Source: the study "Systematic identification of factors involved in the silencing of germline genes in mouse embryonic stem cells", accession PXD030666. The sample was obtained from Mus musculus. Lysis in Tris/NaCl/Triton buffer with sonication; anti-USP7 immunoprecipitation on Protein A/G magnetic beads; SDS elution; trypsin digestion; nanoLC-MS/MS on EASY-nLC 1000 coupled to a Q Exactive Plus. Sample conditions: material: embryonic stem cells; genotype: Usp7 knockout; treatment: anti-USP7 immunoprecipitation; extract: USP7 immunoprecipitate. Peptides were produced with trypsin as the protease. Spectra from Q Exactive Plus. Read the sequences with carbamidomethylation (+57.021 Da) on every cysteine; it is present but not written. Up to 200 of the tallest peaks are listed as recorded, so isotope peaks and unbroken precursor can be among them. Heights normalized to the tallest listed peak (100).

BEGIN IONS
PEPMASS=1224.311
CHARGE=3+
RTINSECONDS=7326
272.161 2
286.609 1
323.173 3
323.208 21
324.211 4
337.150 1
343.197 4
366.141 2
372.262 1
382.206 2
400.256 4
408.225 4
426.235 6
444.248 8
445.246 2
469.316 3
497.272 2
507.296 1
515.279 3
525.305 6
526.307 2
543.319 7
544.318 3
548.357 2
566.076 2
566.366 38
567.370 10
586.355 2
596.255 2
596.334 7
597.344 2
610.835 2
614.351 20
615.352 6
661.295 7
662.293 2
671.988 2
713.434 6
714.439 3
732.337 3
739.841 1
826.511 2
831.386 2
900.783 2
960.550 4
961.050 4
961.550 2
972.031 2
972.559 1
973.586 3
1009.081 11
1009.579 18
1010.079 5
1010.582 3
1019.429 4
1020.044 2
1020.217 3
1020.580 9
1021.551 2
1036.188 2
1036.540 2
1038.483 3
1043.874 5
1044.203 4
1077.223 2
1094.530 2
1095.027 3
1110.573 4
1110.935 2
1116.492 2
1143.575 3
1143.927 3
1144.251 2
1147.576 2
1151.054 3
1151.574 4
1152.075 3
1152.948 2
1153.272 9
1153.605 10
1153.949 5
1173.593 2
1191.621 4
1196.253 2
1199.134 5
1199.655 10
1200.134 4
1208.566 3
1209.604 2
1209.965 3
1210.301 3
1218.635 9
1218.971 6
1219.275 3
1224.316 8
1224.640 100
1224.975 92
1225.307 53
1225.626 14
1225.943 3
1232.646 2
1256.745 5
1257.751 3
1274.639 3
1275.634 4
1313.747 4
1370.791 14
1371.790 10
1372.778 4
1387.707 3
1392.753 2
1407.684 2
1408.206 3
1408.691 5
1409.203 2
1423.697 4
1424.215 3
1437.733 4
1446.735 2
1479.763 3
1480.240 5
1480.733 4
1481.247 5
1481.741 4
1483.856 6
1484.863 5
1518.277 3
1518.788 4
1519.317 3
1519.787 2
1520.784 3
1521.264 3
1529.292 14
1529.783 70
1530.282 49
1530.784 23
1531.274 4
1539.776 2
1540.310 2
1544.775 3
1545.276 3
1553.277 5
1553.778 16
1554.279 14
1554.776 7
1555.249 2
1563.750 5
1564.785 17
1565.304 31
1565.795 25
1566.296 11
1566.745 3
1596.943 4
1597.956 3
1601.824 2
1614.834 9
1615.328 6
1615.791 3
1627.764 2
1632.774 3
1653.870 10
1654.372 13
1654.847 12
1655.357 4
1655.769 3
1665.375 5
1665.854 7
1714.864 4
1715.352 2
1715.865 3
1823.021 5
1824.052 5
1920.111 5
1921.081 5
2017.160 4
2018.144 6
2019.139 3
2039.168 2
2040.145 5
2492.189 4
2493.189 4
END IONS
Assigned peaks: -
Peptide candidates: no reliable match